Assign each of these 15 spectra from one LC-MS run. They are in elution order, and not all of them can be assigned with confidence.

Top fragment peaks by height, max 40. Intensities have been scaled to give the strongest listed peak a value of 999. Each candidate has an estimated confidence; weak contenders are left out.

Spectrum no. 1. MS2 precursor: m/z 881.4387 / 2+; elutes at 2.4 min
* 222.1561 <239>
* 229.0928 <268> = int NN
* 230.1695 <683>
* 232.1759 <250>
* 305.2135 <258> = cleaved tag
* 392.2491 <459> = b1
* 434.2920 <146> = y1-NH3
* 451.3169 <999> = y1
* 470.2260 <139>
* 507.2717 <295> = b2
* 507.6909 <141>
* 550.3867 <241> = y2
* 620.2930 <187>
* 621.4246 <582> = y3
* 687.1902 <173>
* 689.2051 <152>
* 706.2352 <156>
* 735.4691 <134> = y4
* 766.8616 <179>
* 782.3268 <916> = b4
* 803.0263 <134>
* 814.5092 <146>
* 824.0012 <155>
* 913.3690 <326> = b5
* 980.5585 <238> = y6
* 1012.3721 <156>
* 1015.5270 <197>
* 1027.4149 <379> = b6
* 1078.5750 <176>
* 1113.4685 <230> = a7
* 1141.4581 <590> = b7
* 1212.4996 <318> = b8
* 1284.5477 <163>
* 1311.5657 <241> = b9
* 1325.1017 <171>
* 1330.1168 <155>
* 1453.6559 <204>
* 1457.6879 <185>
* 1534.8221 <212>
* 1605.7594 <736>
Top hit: [TMTpro]-SDC[Carbamidomethyl]DMNNAVK[TMTpro]
Certainty: 99%
Not ruled out: none close

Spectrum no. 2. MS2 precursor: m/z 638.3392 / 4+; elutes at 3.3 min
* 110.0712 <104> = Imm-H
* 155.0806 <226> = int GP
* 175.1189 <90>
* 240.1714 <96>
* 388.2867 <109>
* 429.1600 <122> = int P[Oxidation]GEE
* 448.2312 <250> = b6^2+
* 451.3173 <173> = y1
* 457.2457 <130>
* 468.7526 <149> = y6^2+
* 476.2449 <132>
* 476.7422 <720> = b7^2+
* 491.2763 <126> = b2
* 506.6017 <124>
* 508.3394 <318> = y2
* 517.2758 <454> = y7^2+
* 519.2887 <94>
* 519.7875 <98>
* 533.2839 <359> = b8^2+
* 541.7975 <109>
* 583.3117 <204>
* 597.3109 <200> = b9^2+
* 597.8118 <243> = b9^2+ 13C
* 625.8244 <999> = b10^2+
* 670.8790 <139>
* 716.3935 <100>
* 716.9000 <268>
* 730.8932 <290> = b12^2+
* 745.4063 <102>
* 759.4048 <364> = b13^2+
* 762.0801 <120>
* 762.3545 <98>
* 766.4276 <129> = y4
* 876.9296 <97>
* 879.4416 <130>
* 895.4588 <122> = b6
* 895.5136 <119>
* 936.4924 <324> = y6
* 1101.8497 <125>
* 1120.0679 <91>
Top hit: [TMTpro]-GEP[Oxidation]GPHGIQGPIGPP[Oxidation]GEEGK[TMTpro]
Certainty: 70%
Not ruled out: none close

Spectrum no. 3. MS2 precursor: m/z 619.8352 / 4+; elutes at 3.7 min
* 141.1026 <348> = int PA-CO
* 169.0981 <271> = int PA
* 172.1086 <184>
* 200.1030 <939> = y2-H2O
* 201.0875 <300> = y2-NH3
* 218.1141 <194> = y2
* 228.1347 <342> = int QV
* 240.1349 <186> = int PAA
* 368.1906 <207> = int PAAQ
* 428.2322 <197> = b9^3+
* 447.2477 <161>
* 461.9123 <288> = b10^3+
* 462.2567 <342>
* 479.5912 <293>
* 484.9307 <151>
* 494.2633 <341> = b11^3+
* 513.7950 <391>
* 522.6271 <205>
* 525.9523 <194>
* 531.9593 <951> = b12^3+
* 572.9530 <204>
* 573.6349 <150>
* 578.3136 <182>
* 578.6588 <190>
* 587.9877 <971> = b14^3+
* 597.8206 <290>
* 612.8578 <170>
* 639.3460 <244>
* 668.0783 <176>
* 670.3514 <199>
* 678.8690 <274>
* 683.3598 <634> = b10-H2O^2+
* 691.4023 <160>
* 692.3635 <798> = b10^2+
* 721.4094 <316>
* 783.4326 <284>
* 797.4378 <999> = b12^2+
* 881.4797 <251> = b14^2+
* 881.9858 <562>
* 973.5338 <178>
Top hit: [TMTpro]-RAEGLGHEQTPLPAAQAQVQA
Certainty: 70%
Not ruled out: none close

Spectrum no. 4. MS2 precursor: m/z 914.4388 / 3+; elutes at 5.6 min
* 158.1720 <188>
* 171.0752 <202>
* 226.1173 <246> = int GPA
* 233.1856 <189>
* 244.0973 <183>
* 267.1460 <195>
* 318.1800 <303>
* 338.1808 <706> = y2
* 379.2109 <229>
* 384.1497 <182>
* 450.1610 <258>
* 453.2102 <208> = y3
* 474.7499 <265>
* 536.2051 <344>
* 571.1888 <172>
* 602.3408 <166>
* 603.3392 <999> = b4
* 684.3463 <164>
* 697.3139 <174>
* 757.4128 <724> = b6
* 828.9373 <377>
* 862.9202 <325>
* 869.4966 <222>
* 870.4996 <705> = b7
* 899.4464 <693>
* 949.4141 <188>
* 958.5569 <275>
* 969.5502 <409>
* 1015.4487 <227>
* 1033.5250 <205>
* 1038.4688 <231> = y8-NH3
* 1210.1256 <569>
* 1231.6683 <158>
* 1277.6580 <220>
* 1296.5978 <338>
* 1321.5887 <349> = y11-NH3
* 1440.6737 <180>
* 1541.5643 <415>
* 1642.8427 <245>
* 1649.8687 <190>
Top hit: [TMTpro]-SGPGPGLGSGSTSGPADSVMRQ[Deamidated]DYR
Certainty: 60%
Not ruled out: none close

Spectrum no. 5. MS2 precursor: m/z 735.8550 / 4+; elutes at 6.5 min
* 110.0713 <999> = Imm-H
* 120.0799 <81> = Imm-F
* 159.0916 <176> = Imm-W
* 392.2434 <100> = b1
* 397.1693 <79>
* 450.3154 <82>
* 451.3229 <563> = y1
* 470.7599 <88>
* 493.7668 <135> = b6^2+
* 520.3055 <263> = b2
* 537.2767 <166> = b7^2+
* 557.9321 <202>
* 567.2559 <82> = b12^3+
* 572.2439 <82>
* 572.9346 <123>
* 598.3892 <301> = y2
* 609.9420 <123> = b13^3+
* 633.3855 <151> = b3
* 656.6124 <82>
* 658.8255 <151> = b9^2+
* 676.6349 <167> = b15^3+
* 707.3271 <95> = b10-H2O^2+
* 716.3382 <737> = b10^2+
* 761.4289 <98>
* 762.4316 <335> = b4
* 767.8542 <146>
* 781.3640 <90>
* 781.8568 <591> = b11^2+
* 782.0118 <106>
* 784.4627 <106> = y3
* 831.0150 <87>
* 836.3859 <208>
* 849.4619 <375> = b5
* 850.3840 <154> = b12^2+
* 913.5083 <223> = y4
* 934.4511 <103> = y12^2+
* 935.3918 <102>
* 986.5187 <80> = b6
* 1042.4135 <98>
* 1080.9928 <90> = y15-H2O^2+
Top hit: [TMTpro]-SQLESHSDQN[Deamidated]MHQAEEWFK[TMTpro]
Certainty: 95%
Not ruled out: none close

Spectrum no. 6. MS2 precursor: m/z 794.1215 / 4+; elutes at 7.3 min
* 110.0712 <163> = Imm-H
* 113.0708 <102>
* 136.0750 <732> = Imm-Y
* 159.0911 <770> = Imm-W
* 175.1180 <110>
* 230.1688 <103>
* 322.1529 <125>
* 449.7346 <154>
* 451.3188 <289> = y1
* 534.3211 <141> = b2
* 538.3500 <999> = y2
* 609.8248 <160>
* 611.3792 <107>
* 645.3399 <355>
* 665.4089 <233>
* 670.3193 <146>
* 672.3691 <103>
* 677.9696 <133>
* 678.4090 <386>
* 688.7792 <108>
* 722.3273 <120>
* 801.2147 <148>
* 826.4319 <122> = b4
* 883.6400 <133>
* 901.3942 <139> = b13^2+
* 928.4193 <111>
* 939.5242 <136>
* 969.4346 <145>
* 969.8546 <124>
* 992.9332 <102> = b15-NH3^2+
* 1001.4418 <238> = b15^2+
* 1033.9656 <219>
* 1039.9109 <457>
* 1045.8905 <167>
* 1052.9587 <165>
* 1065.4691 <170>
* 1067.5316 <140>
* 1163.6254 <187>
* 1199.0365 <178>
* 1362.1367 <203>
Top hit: [TMTpro]-TQYEAM[Oxidation]ASSN[Deamidated]MHEAEEWYRSK[TMTpro]
Certainty: 20%
Not ruled out: [TMTpro]-TQYEAM[Oxidation]ASSNMHEAEEWYR[Deamidated]SK[TMTpro] (confidence 15%); [TMTpro]-TQYEAMASSN[Deamidated]M[Oxidation]HEAEEWYRSK[TMTpro] (confidence 15%)
These differ only in where the modification sits.

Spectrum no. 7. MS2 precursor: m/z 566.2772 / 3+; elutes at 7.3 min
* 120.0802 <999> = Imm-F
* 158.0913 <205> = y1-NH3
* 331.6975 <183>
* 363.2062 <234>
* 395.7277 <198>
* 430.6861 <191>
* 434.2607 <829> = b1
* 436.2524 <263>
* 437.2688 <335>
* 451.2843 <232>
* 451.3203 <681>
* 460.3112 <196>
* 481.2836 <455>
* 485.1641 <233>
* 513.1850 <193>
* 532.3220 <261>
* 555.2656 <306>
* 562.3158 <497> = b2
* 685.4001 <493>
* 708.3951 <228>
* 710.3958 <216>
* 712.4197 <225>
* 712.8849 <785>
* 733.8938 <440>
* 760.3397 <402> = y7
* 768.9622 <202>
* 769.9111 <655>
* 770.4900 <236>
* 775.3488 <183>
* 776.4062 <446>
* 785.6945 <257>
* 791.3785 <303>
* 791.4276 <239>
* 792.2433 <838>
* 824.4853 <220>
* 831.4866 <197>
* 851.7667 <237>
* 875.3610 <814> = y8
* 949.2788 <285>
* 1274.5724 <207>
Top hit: [TMTpro]-EQFLDGD[Dehydrated]GWTSR
Certainty: 20%
Not ruled out: [TMTpro]-EQFLDGDGWT[Dehydrated]SR (confidence 10%); [TMTpro]-EQFLDGDGWTS[Dehydrated]R (confidence 5%)
These differ only in where the modification sits.

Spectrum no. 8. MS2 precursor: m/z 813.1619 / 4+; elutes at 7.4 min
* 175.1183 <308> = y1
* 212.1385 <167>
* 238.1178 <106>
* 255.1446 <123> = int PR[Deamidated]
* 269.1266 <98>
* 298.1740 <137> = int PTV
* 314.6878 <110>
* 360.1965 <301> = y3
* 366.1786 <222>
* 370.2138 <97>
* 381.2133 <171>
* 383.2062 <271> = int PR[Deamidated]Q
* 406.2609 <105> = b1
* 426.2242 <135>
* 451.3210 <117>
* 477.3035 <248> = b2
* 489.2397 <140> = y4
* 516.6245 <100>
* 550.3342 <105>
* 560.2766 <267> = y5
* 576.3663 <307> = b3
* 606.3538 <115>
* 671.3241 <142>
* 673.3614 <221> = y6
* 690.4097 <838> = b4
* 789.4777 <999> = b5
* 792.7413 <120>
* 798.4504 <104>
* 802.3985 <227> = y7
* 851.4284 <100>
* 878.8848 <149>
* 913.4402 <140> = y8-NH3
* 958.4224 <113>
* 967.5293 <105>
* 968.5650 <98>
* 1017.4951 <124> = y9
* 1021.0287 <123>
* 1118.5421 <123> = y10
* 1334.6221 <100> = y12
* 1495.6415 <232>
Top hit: [TMTpro]-TAVNVPR[Deamidated]QPTVTSVC[Carbamidomethyl]SETSQELAEGQR
Certainty: 95%
Not ruled out: none close

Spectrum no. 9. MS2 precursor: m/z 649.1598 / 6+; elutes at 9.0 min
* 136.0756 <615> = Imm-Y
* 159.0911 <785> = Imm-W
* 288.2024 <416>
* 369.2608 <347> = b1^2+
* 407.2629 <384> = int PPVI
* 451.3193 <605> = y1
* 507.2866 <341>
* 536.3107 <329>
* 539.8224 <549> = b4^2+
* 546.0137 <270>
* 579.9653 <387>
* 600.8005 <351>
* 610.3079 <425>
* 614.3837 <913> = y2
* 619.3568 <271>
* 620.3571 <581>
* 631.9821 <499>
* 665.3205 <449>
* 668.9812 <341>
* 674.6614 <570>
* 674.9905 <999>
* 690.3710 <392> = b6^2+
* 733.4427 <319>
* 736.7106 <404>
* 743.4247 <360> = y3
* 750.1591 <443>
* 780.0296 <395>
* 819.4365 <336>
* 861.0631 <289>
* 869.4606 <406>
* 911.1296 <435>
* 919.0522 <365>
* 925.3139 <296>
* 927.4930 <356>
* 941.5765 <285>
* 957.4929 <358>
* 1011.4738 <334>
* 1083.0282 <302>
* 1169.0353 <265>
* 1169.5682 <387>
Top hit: [TMTpro]-K[TMTpro]PEDWDEEM[Oxidation]DGEWEPPVIQNPEYK[TMTpro] via the M+1 peak
Certainty: 35%
Not ruled out: [TMTpro]-K[TMTpro]PEDWDEEMDGEWEPPVIQNP[Oxidation]EYK[TMTpro] via the M+1 peak (confidence 10%); [TMTpro]-K[TMTpro]PEDWDEEMDGEWEP[Oxidation]PVIQNPEYK[TMTpro] via the M+1 peak (confidence 10%); [TMTpro]-K[TMTpro]PEDWDEEMDGEWEPP[Oxidation]VIQNPEYK[TMTpro] via the M+1 peak (confidence 10%)
These differ only in where the modification sits.

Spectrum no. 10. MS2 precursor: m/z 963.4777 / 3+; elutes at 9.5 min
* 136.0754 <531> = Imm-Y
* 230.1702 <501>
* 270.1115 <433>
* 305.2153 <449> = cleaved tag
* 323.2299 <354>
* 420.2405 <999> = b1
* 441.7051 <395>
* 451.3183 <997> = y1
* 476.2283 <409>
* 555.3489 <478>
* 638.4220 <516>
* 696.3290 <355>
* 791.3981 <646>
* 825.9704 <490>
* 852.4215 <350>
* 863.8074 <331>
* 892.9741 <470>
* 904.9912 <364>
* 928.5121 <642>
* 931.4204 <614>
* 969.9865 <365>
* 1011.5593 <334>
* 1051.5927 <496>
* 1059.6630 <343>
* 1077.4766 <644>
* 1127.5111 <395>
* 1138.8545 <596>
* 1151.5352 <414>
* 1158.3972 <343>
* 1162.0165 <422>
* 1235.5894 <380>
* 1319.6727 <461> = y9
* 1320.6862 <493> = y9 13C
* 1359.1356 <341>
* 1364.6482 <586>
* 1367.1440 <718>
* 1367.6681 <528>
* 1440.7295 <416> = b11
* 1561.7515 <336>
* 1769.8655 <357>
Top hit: [TMTpro]-DGSC[Carbamidomethyl]GVAYVVQEPGDYEVSVK[TMTpro] with a sodium ion in place of a proton (+21.982 Da); the site is not settled
Certainty: 30%
Not ruled out: none close

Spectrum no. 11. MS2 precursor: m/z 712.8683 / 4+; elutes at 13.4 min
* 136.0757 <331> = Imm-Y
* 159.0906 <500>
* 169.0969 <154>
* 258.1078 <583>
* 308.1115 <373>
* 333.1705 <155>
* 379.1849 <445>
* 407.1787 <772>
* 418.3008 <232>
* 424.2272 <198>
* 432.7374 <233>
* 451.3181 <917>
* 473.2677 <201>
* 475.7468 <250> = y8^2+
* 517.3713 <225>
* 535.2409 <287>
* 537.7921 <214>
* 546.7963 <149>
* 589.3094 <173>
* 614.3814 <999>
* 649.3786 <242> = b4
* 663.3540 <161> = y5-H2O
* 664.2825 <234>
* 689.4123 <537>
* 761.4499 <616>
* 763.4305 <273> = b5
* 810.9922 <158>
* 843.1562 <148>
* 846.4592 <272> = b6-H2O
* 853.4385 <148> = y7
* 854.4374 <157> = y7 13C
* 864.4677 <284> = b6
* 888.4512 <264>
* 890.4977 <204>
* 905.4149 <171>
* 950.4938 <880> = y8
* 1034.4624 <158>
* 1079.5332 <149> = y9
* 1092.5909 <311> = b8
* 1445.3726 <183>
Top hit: [TMTpro]-TVSGNTVEYALTDLEPATEYTLR via the M+1 peak
Certainty: 90%
Not ruled out: none close

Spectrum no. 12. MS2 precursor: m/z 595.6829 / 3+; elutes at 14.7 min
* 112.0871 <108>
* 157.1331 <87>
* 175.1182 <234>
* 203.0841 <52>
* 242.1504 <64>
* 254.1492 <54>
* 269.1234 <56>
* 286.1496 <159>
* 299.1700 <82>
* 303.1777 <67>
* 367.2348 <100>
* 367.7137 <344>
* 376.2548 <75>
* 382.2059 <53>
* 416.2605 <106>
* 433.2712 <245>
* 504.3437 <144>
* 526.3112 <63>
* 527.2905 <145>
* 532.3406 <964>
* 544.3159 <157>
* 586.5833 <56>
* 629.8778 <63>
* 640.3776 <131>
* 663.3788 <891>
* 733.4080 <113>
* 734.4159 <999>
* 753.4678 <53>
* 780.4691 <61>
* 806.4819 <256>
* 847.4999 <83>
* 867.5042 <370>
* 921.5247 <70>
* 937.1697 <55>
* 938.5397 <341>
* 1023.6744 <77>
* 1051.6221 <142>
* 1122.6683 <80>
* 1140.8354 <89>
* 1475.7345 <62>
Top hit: not identified

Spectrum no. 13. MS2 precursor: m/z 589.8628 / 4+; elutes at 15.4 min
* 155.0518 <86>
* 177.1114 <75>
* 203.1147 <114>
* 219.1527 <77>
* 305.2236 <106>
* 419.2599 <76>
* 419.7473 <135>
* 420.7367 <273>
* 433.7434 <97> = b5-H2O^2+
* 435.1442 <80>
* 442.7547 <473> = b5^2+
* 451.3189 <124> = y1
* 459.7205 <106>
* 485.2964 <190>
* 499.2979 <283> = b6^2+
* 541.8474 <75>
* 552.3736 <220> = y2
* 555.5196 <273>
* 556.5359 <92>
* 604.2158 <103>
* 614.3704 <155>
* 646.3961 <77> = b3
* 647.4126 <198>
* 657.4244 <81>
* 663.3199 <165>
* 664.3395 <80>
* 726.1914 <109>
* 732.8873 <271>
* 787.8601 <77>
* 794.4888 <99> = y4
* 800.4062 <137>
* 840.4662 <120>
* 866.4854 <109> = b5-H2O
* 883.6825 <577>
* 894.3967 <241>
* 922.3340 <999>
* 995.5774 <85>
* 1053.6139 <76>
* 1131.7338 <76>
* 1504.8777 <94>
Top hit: [TMTpro]-MPLHTIIPLLQELTK[TMTpro] via the M+1 peak
Certainty: 90%
Not ruled out: none close

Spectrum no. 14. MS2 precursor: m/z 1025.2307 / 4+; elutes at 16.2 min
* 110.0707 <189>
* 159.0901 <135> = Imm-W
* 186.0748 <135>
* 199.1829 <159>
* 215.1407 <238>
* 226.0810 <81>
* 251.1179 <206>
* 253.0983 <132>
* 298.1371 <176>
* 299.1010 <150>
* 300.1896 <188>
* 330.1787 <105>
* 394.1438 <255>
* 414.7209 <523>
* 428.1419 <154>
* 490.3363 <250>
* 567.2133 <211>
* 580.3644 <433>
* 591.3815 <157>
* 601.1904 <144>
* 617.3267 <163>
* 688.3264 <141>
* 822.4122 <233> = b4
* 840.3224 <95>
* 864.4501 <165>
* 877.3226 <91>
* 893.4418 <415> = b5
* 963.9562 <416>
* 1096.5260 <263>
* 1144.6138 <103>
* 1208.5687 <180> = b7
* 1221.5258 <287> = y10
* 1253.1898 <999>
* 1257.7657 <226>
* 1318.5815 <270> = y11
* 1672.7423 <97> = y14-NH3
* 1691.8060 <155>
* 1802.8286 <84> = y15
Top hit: [TMTpro]-TQC[Carbamidomethyl]QAWEELEDQLPNFLEELPDC[Carbamidomethyl]PC[Carbamidomethyl]TLTQAR via the M+2 peak
Certainty: 60%
Not ruled out: none close

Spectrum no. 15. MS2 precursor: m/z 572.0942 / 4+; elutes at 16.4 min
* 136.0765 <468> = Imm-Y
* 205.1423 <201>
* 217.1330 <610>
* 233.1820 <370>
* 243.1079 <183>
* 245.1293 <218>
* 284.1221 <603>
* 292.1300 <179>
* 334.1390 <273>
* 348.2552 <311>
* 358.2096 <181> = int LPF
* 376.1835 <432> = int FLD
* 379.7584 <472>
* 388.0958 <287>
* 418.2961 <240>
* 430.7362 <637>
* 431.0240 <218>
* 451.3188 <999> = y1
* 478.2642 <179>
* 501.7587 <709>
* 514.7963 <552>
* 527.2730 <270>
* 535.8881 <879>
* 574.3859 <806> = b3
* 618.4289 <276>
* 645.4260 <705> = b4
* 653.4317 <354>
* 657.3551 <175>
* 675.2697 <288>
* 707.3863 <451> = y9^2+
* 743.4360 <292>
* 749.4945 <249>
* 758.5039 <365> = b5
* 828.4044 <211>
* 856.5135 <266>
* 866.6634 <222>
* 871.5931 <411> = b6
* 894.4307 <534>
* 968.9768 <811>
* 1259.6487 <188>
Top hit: [TMTpro]-VLGALLPFLDAQYQK[TMTpro] via the M+1 peak
Certainty: 85%
Not ruled out: none close

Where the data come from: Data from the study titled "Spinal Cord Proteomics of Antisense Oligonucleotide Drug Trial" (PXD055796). Species: Homo sapiens. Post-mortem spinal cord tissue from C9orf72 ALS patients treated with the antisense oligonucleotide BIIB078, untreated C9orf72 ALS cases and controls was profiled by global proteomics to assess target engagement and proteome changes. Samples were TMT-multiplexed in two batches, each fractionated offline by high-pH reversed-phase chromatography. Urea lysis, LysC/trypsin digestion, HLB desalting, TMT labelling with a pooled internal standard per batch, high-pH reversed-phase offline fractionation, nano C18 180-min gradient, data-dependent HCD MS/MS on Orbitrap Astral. Sample details: run type: fraction series; material: spinal cord tissue; extract: high-pH reversed-phase peptide fraction; fraction: 58. The sample was digested using trypsin. MS2 spectra: HCD, acquired on Orbitrap Astral.